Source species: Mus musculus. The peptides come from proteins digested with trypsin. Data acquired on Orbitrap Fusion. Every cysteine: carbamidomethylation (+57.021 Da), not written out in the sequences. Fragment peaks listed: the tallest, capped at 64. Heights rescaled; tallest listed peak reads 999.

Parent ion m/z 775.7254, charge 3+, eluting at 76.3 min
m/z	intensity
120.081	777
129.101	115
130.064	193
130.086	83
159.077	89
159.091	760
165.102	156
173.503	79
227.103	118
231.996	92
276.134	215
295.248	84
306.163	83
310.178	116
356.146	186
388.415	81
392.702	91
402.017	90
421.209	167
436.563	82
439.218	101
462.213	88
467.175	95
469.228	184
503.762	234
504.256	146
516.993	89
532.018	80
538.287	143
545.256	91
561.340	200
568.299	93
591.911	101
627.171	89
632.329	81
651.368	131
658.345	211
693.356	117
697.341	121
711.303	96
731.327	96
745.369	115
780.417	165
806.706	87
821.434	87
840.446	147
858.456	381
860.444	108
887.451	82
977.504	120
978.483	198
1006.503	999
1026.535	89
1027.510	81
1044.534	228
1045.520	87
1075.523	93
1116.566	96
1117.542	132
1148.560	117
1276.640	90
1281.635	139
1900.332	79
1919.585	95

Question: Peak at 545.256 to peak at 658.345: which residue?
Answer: The gap comes to 113.089. The residue that fits is leucine or isoleucine (L/I), residue mass 113.084.

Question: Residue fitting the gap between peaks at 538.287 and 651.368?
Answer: gap=113.081; residue=leucine or isoleucine (L/I); residue mass=113.084

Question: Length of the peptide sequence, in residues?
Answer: A total of 19 residues.

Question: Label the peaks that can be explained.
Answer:
310.178 → y2
439.218 → y3
538.287 → y4
651.368 → y5
780.417 → y6
1006.503 → y8
503.762 → y8(2+)
1281.635 → y10
159.077 → b2
545.256 → b5
658.345 → b6
745.369 → b7
858.456 → b8
1044.534 → b9
129.101 → y1-H2O
130.086 → y1-NH3
421.209 → y3-H2O
1116.566 → y9-H2O
1117.542 → y9-NH3
632.329 → y10-H2O(2+)
1075.523 → y17-NH3(2+)
840.446 → b8-H2O
1026.535 → b9-H2O
1027.510 → b9-NH3
227.103 → internal PE
276.134 → internal FQ
356.146 → internal PEE
462.213 → internal WFQ
469.228 → internal PEEL
568.299 → internal PEELV
697.341 → internal PEELVE
120.081 → imm(F)
159.091 → imm(W)

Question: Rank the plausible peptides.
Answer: SAEKEISLWFQPEELVEYK
Match confidence: very high

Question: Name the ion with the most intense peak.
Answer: m/z 1006.503 is due to y8, that is, the last 8 residues (PEELVEYK), charge 1+.

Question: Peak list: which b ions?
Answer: b2, b5, b6, b7, b8 and b9.

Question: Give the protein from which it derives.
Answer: Nucleoside diphosphate kinase A (Nme1, P15532), residues 125 to 143.

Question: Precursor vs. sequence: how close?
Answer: The m/z should be 775.7265 in theory, so the error is -1.4 ppm.